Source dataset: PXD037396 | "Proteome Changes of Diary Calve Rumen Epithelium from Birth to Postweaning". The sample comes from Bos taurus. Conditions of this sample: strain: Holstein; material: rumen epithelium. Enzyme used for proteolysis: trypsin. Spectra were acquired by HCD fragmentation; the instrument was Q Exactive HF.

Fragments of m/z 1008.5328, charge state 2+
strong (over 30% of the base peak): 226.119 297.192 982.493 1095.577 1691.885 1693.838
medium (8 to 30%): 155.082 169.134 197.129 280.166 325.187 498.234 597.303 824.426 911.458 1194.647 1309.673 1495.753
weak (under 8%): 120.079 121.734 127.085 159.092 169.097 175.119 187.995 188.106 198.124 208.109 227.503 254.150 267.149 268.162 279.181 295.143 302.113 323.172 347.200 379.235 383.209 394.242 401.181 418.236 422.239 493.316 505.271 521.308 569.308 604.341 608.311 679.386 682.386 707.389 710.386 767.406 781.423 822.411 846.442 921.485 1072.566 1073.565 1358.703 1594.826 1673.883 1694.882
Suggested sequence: GPAVPVWDVLASGYVSAATR
Conf.: almost certain, 99%
Modifications: none | Molecular formula: C92H142N24O27 | Theoretical neutral mass: 2015.0476 Da | Error: +1.7 ppm | Explained intensity: 86% | Backbone bonds with an ion: 17 of 19 | Source protein: Epiplakin 1 (EPPK1, A0A3Q1LMV9) | Protein's organism: Bos taurus | Residues whose order the peaks leave open: G1-P2, A18-T19
Labelled peaks: 175.119 -> y1+; 347.200 -> y3+; 418.236 -> y4+; 505.271 -> y5+; 604.341 -> y6+; 767.406 -> y7+; 824.426 -> y8+; 911.458 -> y9+; 982.493 -> y10+; 1095.577 -> y11+; 1194.647 -> y12+; 1309.673 -> y13+; 1495.753 -> y14+; 1594.826 -> y15+; 1691.885 -> y16+; 846.442 -> y16++; 155.082 -> b2+; 226.119 -> b3+; 325.187 -> b4+; 422.239 -> b5+; 521.308 -> b6+; 707.389 -> b7+; 822.411 -> b8+; 921.485 -> b9+; 1673.883 -> y16-H2O+; 208.109 -> b3-H2O+; 127.085 -> a2+; 198.124 -> a3+; 297.192 -> a4+; 394.242 -> a5+; 493.316 -> a6+; 169.097 -> internal PA; 169.134 -> internal VP-CO; 197.129 -> internal VP; 302.113 -> internal WD; 383.209 -> internal PVW; 401.181 -> internal VWD; 498.234 -> internal PVWD; 597.303 -> internal PVWDV; 710.386 -> internal PVWDVL; 159.092 -> imm(W)